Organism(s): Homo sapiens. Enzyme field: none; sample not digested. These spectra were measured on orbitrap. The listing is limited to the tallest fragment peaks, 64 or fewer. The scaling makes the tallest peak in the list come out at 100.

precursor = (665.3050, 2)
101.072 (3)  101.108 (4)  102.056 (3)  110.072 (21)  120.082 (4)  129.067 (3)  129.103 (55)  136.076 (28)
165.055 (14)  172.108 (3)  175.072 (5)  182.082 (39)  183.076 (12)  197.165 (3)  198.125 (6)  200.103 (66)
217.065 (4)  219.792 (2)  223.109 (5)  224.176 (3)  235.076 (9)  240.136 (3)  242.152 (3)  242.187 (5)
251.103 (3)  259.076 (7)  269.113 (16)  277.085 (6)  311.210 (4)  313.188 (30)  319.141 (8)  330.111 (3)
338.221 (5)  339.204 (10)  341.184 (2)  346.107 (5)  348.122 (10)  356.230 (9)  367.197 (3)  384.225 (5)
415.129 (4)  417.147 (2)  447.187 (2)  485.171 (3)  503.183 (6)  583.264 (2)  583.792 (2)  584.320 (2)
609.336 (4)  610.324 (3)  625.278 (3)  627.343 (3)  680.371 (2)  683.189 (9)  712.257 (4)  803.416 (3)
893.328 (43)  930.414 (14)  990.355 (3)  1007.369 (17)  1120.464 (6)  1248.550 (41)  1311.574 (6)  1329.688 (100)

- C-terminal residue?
  Y = tyrosine.

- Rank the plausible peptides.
  AQLAGSVAEM[Oxidation]SSY
Certainty: almost certain, 99%
Also possible: none

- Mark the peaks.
  182.082 y1
269.113 y2
503.183 y4
200.103 b2
313.188 b3
384.225 b4
627.343 b7
251.103 y2-H2O
485.171 y4-H2O
183.076 b2-NH3
367.197 b4-NH3
609.336 b7-H2O
610.324 b7-NH3
680.371 b8-H2O
172.108 a2
356.230 a4
242.152 LAG internal
330.111 AEM[Oxidation]-H2O internal
348.122 AEM[Oxidation] internal
101.072 Q immonium
102.056 E immonium
136.076 Y immonium

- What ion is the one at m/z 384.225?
  At m/z 384.225 the ion is b4, which denotes the first 4 residues (AQLA), charge 1+.